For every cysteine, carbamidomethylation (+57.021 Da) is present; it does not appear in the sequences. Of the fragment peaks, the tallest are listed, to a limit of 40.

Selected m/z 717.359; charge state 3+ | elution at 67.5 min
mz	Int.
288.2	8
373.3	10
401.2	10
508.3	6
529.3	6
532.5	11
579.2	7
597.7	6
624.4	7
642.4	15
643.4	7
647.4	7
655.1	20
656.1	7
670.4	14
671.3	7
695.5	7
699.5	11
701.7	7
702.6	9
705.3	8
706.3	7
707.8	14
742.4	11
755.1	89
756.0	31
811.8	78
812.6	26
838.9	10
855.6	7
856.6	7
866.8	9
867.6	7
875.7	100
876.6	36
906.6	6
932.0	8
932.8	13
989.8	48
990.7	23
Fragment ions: y9++ (532.5) | y11++ (655.1) | y13++ (755.1) | y14++ (811.8) | y15++ (875.7) | y16++ (932.0) | y17++ (989.8) | b3+ (288.2) | b4+ (401.2) | b5+ (529.3) | b6+ (642.4) | y5-NH3+ (705.3) | b6-H2O+ (624.4) | b7-H2O+ (695.5) | a4+ (373.3) | b6+ M+1 (643.4)
Call: ATDIQLAENMGINGLRYDR
Probability correct: 90%
Modified residues: none
Chemical formula: C90H148N28O31S
Cleavages seen: 7 of 18
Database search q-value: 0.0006
Neutral mass: 2149.055 Da
Order taken from the database: A1-T2, A7-E8, N9-M10, G11-R19

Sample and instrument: Protein cleavage by trypsin. MS2 spectra: CID, acquired on LTQ Orbitrap Elite. The fragment scans are low resolution (about ±0.5 m/z).